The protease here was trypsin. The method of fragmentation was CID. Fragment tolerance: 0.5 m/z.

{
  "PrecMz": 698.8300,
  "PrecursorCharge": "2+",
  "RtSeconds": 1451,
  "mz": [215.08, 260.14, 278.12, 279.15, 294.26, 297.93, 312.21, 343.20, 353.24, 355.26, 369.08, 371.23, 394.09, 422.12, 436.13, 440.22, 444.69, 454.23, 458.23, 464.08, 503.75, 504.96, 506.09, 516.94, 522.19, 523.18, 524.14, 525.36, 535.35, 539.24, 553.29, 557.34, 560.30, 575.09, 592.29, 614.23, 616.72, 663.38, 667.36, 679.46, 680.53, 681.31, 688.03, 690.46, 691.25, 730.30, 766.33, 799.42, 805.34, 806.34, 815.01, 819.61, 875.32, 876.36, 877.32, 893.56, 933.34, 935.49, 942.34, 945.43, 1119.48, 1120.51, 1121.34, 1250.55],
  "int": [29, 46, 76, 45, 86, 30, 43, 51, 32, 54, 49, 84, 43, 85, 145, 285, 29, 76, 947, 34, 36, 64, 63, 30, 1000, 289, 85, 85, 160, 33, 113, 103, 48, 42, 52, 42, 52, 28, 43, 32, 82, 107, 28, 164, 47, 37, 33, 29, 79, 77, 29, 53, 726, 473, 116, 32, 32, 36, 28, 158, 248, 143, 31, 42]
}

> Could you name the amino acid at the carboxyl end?
It is lysine (K).

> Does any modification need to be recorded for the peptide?
The answer is no.

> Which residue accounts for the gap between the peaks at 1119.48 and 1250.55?
The gap equals 131.07 and corresponds to methionine (M), which has a residue mass of 131.04.

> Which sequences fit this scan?
RYSDPSVQADMK 0.99

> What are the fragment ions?
278.12 [y2], 464.08 [y4], 592.29 [y5], 875.32 [y8], 539.24 [y10 2+], 522.19 [b4], 805.34 [b7], 933.34 [b8], 1119.48 [b10], 1250.55 [b11], 260.14 [y2-H2O], 458.23 [b8-H2O 2+], 523.18 [b4 isotope], 876.36 [y8 isotope], 1120.51 [b10 isotope]

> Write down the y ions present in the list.
y2, y4, y5, y8 and y10.

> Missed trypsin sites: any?
Total missed: 1 (after R1).

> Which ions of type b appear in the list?
b4, b7, b8, b10 and b11.

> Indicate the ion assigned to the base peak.
m/z: 522.19 | Ion: b4 | Description: the first 4 residues (RYSD), charge 1+